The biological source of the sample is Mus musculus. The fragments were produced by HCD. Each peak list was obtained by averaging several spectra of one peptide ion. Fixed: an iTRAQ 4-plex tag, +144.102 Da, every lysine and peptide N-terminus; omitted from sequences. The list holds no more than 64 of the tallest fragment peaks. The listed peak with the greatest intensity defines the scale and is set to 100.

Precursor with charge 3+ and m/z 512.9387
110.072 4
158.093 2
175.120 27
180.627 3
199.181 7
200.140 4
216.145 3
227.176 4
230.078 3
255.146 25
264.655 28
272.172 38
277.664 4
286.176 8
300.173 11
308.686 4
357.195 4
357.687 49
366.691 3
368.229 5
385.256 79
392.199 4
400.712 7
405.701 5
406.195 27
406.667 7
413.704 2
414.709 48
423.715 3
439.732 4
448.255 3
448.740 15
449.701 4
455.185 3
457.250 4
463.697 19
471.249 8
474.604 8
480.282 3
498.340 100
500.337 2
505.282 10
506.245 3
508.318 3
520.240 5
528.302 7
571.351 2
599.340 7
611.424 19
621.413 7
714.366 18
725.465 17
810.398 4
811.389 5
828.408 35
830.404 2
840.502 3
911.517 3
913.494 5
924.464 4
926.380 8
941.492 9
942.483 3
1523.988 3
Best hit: RSAS(ph)ADNLILPR [80%]; or RS(ph)ASADNLILPR [15%]
Protein match: Cyclin-Y (Ccny, Q8BGU5); Protein positions: 323-334
Annotation for the leading candidate:
* 175.120 = y1+
* 272.172 = y2+
* 385.256 = y3+
* 498.340 = y4+
* 611.424 = y5+
* 725.465 = y6+
* 840.502 = y7+
* 911.517 = y8+
* 406.667 = b6++
* 926.380 = b7+
* 463.697 = b7++
* 520.240 = b8++
* 158.093 = y1-NH3+
* 255.146 = y2-NH3+
* 368.229 = y3-NH3+
* 528.302 = b4-H3PO4+
* 264.655 = b4-H3PO4++
* 599.340 = b5-H3PO4+
* 300.173 = b5-H3PO4++
* 714.366 = b6-H3PO4+
* 357.687 = b6-H3PO4++
* 828.408 = b7-H3PO4+
* 414.709 = b7-H3PO4++
* 455.185 = b7-NH3++
* 941.492 = b8-H3PO4+
* 471.249 = b8-H3PO4++
* 480.282 = precursor-H3PO4+++
* 199.181 = int. LI-CO
* 227.176 = int. LI
* 230.078 = int. DN
* 942.483 = b8-H3PO4+ 13C